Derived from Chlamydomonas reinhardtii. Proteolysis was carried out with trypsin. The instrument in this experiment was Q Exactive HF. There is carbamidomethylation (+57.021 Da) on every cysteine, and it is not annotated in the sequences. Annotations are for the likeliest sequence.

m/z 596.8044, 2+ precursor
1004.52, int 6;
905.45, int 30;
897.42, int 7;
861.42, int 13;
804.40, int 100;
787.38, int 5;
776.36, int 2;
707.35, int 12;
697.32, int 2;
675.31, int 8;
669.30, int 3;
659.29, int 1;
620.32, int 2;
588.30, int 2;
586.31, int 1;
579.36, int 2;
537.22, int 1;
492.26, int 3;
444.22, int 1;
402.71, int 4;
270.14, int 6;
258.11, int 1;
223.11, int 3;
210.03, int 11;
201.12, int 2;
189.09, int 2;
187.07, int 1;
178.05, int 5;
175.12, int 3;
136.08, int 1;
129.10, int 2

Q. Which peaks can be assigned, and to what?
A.
175.12 → y1
189.09 → b2
201.12 → internal TV
270.14 → b3-H2O
402.71 → y7++
444.22 → y8-H2O++
492.26 → y4
620.32 → y5
707.35 → y6
787.38 → y7-NH3
804.40 → y7
905.45 → y8
1004.52 → y9

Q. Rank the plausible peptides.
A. STVTPSQSVMR 99%

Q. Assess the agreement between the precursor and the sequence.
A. The error is +2.1 ppm relative to the theoretical m/z of 596.8032.

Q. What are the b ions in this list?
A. b2.

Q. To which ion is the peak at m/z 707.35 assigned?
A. m/z 707.35 represents y6, namely the last 6 residues (SQSVMR), charge 1+.

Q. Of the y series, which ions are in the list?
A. y1, y4, y5, y6, y7, y8 and y9.